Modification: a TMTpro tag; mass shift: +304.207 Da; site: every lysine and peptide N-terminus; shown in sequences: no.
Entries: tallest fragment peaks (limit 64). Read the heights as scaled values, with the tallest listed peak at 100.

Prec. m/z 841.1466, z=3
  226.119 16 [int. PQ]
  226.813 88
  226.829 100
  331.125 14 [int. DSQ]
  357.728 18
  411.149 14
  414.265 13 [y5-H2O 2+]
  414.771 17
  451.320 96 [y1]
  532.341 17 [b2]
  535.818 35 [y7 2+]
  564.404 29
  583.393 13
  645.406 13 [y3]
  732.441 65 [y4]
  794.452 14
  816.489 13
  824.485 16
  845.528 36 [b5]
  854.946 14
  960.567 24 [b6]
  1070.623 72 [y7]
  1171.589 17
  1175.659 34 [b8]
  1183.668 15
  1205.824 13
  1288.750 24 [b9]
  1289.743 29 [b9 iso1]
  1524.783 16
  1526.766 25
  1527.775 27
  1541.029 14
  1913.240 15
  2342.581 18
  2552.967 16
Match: LNLSLDSQLYPQISGHK
Conf.: 99%
Chemical formula: C101[13C]14H187N25[15N]4O33
Mass error: -0.7 ppm
Matched intensity: 49%
Cleavages seen: 9 of 16
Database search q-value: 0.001
Precursor neutral mass: 2520.418 Da
Order taken from the database: L1-N2, L3-L5, S7-Q8, P11-I13, G15-H16

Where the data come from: enzyme=trypsin. Acquisition instrument: Orbitrap Fusion Lumos.